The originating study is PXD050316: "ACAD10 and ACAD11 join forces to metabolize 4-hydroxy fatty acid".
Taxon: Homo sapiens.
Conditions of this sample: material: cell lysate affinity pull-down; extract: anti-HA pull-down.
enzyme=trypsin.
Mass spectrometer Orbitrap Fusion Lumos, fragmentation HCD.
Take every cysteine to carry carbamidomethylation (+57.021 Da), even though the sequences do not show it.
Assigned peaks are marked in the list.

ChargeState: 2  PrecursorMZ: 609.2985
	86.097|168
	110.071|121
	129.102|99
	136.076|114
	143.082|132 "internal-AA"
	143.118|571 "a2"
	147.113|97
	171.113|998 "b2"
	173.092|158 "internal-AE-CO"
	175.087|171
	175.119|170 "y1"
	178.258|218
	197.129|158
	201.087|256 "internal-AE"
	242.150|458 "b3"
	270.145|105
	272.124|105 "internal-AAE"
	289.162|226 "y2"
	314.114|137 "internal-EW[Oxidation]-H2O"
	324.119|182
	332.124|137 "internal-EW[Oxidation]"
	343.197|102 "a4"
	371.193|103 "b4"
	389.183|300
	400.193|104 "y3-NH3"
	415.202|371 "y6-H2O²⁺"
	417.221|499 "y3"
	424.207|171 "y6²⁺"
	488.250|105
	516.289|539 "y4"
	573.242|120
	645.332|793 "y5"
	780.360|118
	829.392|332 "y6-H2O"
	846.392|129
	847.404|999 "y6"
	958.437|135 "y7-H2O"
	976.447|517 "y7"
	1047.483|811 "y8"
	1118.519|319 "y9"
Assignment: VAAEW[Oxidation]EVQNR
Posterior probability: 0.90
Mods: oxidation on W5 | Chemical formula: C52H80N16O18 | Precursor mass error: -1.0 ppm | Share of listed intensity explained: 81% | Order taken from the database: none